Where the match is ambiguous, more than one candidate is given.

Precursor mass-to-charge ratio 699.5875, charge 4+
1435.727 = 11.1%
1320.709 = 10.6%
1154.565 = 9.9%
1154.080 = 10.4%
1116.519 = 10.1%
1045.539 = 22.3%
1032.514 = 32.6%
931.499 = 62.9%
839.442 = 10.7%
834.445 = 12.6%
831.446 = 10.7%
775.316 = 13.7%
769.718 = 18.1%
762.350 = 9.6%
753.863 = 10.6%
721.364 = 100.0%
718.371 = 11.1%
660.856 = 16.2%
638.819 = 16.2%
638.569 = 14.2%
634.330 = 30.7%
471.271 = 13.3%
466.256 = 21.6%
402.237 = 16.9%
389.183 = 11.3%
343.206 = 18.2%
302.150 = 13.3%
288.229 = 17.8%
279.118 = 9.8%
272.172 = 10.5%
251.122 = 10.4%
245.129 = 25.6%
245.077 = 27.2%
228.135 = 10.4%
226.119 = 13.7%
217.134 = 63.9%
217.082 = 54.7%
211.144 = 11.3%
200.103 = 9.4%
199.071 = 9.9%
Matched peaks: 272.172: y2; 343.206: y3; 471.271: y4; 634.330: y5; 721.364: y6; 834.445: y7; 931.499: y8; 466.256: y8++; 1045.539: y9; 1320.709: y11; 660.856: y11++; 1435.727: y12; 718.371: y12++; 839.442: y14++; 1032.514: y18++; 1154.080: y21++; 769.718: y21+++; 638.569: y23++++; 245.077: b2; 217.082: a2; 200.103: int. QA; 211.144: int. PL; 217.134: int. PF-CO; 245.129: int. PF; 302.150: int. PFG; 389.183: int. PFGS; 638.819: y23++++ iso1
Candidate: DEPFGSVDGDVNKN[Deamidated]FKNPLSYQAPR (confidence 0.98)
Molecular formula: C123H183N33O42 | Share of listed intensity explained: 81% | Bond coverage: 14 of 24

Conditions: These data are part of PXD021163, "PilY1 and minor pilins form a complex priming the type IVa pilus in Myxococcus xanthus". Biological source: Myxococcus xanthus DK 1622. Conditions of this sample: strain: DK1622 derivative. The peptides come from proteins digested with trypsin. Instrument used: Q Exactive.